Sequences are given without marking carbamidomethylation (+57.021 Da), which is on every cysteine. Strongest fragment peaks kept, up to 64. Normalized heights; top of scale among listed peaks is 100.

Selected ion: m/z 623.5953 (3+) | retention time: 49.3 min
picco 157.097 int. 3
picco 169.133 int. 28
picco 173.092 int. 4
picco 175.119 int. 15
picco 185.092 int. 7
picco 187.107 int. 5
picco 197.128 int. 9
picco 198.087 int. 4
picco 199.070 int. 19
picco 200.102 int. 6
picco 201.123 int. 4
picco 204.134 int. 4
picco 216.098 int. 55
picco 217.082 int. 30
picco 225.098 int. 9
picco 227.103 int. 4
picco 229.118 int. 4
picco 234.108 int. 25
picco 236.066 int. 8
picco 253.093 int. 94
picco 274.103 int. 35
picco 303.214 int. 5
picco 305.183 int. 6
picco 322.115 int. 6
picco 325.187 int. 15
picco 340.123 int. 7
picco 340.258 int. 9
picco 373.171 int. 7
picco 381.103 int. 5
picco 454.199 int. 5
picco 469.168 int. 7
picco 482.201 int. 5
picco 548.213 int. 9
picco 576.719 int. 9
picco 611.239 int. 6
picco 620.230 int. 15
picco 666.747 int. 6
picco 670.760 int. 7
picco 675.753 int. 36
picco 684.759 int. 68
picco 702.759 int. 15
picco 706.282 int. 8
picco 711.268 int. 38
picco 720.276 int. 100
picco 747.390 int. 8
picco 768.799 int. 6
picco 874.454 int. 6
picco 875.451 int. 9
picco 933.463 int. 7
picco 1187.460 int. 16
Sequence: DHSECLTDHGSEAPVQS (confidence 99%)
PTMs: only the fixed ones
Elemental formula: C74H113N23O32S
Monoisotopic mass: 1867.7643 Da
Intensity explained: 74%
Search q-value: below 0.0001
From protein: Transcriptional regulator, MerR family (SPOA0389, Q5LKJ2)
Residues: 129-145
Order not shown by the fragments: D1-H2, C5-H9, Q16-S17
Peak identities:
234.108: y2
253.093: b2
340.123: b3
469.168: b4
548.213: b9²⁺
576.719: b10²⁺
620.230: b11²⁺
684.759: b12²⁺
720.276: b13²⁺
768.799: b14²⁺
216.098: y2-H2O
217.082: y2-NH3
322.115: b3-H2O
611.239: b11-H2O²⁺
675.753: b12-H2O²⁺
711.268: b13-H2O²⁺
225.098: a2
169.133: internal-PV-CO
197.128: internal-PV
274.103: internal-GSE
325.187: internal-PVQ

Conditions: The study covers Alteromonas macleodii and Ruegeria pomeroyi DSS-3. Experimental condition: strain: DSS-3; material: cells; medium: acetate. The digestion used trypsin. Instrument for these spectra: Orbitrap Fusion.